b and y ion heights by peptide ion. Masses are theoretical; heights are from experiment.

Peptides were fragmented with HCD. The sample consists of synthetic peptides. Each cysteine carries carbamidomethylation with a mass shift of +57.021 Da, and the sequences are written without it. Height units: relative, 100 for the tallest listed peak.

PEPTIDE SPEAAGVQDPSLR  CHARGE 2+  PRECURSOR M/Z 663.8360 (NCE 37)
175.119 / 9 "y1"
185.092 / 20 "b2"
288.203 / 1 "y2"
314.135 / 20 "b3"
385.172 / 10 "b4"
456.209 / 3 "b5"
472.288 / 100 "y4"
513.230 / 3 "b6"
587.315 / 2 "y5"
612.299 / 1 "b7"
715.373 / 8 "y6"
814.442 / 5 "y7"
871.463 / 24 "y8"
942.500 / 20 "y9"
1013.537 / 16 "y10"
1142.580 / 7 "y11"

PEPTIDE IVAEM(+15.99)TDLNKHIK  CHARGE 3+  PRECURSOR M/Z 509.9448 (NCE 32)
147.113 / 15 "y1"
213.160 / 30 "b2"
260.197 / 15 "y2"
284.197 / 3 "b3"
376.742 / 1 "y6^2+"
397.256 / 18 "y3"
484.780 / 4 "y8^2+"
525.351 / 6 "y4"
558.298 / 28 "y9^2+"
622.819 / 13 "y10^2+"
634.819 / 1 "b11^2+"
639.394 / 11 "y5"
658.337 / 100 "y11^2+"
691.361 / 4 "b12^2+"
707.872 / 32 "y12^2+"
752.478 / 13 "y6"
867.505 / 12 "y7"
968.552 / 21 "y8"
1115.588 / 5 "y9"

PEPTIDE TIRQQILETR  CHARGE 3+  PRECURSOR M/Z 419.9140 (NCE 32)
175.119 / 34 "y1"
215.139 / 14 "b2"
250.153 / 4 "b4^2+"
259.650 / 2 "y4^2+"
276.167 / 74 "y2"
314.182 / 8 "b5^2+"
370.724 / 1 "b6^2+"
371.240 / 9 "b3"
405.209 / 51 "y3"
499.299 / 16 "b4"
518.293 / 100 "y4"
522.301 / 48 "y8^2+"
578.844 / 17 "y9^2+"
627.357 / 60 "b5"
631.377 / 15 "y5"
740.441 / 12 "b6"
759.436 / 1 "y6"
887.495 / 2 "y7"

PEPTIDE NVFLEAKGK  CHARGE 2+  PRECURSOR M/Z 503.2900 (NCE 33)
147.113 / 15 "y1"
204.134 / 14 "y2"
214.119 / 47 "b2"
323.200 / 1 "y6^2+"
332.229 / 14 "y3"
361.187 / 32 "b3"
396.734 / 8 "y7^2+"
403.266 / 23 "y4"
446.269 / 11 "y8^2+"
474.271 / 2 "b4"
532.309 / 36 "y5"
603.314 / 2 "b5"
645.393 / 60 "y6"
792.461 / 100 "y7"
802.446 / 6 "b7"
859.467 / 2 "b8"
891.530 / 3 "y8"

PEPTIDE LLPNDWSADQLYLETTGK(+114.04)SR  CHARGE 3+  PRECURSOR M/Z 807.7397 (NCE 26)
175.119 / 2 "y1"
227.175 / 15 "b2"
262.151 / 8 "y2"
331.683 / 3 "y5^2+"
382.206 / 5 "y6^2+"
446.728 / 5 "y7^2+"
503.270 / 8 "y8^2+"
504.289 / 5 "y3"
553.298 / 1 "b5"
561.310 / 36 "y4"
584.801 / 8 "y9^2+"
641.344 / 3 "y10^2+"
662.358 / 34 "y5"
739.377 / 3 "b6"
762.886 / 3 "y12^2+"
763.406 / 55 "y6"
798.405 / 2 "y13^2+"
841.921 / 9 "y14^2+"
892.448 / 59 "y7"
934.961 / 10 "y15^2+"
992.474 / 9 "y16^2+"
1005.532 / 46 "y8"
1012.473 / 2 "b9"
1049.495 / 6 "y17^2+"
1098.022 / 100 "y18^2+"
1140.532 / 8 "b10"
1154.564 / 1 "y19^2+"
1168.596 / 28 "y9"
1253.616 / 7 "b11"
1281.680 / 6 "y10"
1409.738 / 3 "y11"
1416.679 / 2 "b12"
1524.765 / 2 "y12"
1682.834 / 2 "y14"

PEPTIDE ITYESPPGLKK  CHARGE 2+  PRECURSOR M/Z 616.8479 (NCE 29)
147.113 / 8 "y1"
215.139 / 43 "b2"
275.208 / 7 "y2"
320.213 / 1 "y6^2+"
363.729 / 3 "y7^2+"
378.202 / 3 "b3"
388.292 / 2 "y3"
428.250 / 2 "y8^2+"
445.313 / 3 "y4"
507.245 / 6 "b4"
509.782 / 49 "y9^2+"
542.366 / 12 "y5"
560.306 / 43 "y10^2+"
594.277 / 2 "b5"
639.419 / 82 "y6"
726.451 / 88 "y7"
845.404 / 2 "b8"
855.493 / 61 "y8"
958.488 / 2 "b9"
1018.557 / 100 "y9"
1119.604 / 31 "y10"

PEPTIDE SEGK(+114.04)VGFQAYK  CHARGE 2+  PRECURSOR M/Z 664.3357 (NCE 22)
147.113 / 14 "y1"
217.082 / 16 "b2"
274.103 / 3 "b3"
310.176 / 15 "y2"
381.213 / 12 "y3"
509.272 / 12 "y4"
516.241 / 42 "b4"
527.788 / 12 "y8^2+"
556.298 / 100 "y9^2+"
615.310 / 49 "b5"
620.820 / 6 "y10^2+"
656.340 / 11 "y5"
672.331 / 5 "b6"
713.362 / 93 "y6"
812.430 / 86 "y7"
819.400 / 9 "b7"
947.458 / 8 "b8"
1018.495 / 12 "b9"
1054.568 / 5 "y8"
1111.589 / 25 "y9"
1181.559 / 16 "b10"

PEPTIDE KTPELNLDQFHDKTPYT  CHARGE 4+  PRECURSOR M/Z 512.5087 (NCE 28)
120.066 / 22 "y1"
228.626 / 6 "b4^2+"
230.150 / 15 "b2"
283.129 / 5 "y2"
285.168 / 2 "b5^2+"
327.203 / 13 "b3"
342.190 / 5 "b6^2+"
380.182 / 40 "y3"
398.732 / 1 "b7^2+"
431.209 / 5 "y7^2+"
455.554 / 7 "y11^3+"
456.245 / 100 "b4"
481.229 / 7 "y4"
493.569 / 2 "y12^3+"
504.743 / 9 "y8^2+"
531.263 / 1 "y13^3+"
568.772 / 20 "y9^2+"
606.628 / 4 "y15^3+"
626.286 / 98 "y10^2+"
682.828 / 76 "y11^2+"
724.351 / 8 "y6"
739.849 / 57 "y12^2+"
796.391 / 4 "y13^2+"
861.410 / 9 "y7"
1008.479 / 3 "y8"
1251.564 / 2 "y10"

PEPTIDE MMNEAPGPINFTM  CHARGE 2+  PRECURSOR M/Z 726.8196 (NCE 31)
150.058 / 26 "y1"
251.106 / 57 "y2"
263.088 / 13 "b2"
377.131 / 22 "b3"
398.174 / 6 "y3"
506.174 / 22 "b4"
512.217 / 2 "y4"
577.211 / 30 "b5"
674.264 / 3 "b6"
722.354 / 9 "y6"
731.285 / 11 "b7"
779.376 / 4 "y7"
828.338 / 2 "b8"
876.428 / 100 "y8"
941.422 / 9 "b9"
947.466 / 11 "y9"
1055.465 / 10 "b10"
1202.533 / 7 "b11"